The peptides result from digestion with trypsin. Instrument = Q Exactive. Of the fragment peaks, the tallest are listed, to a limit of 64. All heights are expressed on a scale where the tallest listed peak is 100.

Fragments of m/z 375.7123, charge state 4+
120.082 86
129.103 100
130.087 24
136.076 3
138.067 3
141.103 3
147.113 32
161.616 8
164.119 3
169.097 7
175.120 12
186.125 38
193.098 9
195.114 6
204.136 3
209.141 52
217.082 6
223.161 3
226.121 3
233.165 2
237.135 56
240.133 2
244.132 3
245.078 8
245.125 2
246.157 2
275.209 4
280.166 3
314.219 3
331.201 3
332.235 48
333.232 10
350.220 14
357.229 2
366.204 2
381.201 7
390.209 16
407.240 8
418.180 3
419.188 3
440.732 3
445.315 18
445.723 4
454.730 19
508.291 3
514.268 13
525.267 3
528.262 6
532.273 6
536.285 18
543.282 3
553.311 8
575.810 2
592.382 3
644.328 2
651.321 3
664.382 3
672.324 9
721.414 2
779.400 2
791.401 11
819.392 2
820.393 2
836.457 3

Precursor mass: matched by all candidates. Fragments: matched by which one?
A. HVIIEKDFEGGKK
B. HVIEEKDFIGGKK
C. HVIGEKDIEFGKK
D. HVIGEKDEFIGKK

HVIGEKDEFIGKK, option D.

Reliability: very high
Marked peaks: 120.082 F immonium, 129.103 y1-H2O, 130.087 y1-NH3, 147.113 y1, 186.125 int. GK, 209.141 a2, 217.082 int. DE-CO, 223.161 y4++, 237.135 b2, 244.132 int. KD, 245.078 int. DE, 275.209 y2, 314.219 y3-H2O, 332.235 y3, 350.220 b3, 381.201 b7-H2O++, 390.209 b7++, 407.240 b4, 445.315 y4, 445.723 b8-H2O++, 454.730 b8++, 508.291 a5, 528.262 b9++, 536.285 b5, 575.810 y10++, 592.382 y5, 664.382 b6, 779.400 b7, 836.457 y7